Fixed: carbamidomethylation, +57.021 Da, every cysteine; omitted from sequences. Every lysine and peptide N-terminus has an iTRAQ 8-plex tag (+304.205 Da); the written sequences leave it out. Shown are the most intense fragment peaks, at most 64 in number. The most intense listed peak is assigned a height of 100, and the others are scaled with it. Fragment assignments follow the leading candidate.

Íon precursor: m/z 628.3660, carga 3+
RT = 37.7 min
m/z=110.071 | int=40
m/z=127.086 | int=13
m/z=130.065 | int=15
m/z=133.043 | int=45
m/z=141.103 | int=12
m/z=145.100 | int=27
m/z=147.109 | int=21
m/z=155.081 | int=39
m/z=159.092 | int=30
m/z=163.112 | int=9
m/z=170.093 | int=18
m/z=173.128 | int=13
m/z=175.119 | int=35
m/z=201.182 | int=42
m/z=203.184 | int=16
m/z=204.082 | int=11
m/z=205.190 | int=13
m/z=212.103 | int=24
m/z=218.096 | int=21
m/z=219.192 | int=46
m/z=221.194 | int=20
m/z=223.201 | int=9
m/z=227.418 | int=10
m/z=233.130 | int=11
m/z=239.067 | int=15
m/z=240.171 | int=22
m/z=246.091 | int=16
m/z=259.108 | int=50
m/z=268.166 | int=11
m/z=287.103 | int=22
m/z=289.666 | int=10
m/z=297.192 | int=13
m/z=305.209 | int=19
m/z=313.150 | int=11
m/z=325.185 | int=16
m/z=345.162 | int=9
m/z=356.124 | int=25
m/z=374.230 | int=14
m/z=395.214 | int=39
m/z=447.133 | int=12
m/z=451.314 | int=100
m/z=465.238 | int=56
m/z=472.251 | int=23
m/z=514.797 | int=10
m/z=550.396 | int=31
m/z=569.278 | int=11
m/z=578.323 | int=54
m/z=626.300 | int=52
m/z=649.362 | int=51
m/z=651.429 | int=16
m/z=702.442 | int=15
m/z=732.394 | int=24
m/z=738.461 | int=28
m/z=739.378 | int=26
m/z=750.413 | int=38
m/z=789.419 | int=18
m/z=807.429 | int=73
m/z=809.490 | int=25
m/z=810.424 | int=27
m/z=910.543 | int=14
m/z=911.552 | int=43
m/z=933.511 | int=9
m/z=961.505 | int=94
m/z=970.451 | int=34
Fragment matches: 451.314 (y1 +K) | 651.429 (y3 +TV) | 738.461 (y4 +S) | 809.490 (y5 +A) | 465.238 (b1 +C) | 578.323 (b2 +L) | 649.362 (b3 +A) | 750.413 (b4 +T) | 807.429 (b5 +G) | 961.505 (b7 +PG) | 732.394 (b4-H2O) | 789.419 (b5-H2O) | 933.511 (a7) | 212.103 (internal GPG) | 313.150 (internal TGPG) | 325.185 (internal GPGI) | 133.043 (imm(C(cam))) | 305.209 (intact tag)
Proposed sequence: CLATGPGIASTVK - high
Modified residues: only the fixed ones | Error: -2.4 ppm | Backbone bonds with an ion: 10 of 12 | Observed mass: 1882.076 Da | Order not fixed by the main ion series: P6-G7, T11-V12

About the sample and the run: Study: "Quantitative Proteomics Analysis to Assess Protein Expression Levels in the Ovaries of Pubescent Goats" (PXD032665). The sample is from Capra hircus. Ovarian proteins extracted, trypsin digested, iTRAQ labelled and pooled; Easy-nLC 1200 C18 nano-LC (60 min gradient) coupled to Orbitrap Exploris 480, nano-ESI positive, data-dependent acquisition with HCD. Recorded for this sample: strain: Anhui white goat; material: ovary; itraq mix: prepubertal and pubertal ovaries. Protease: trypsin.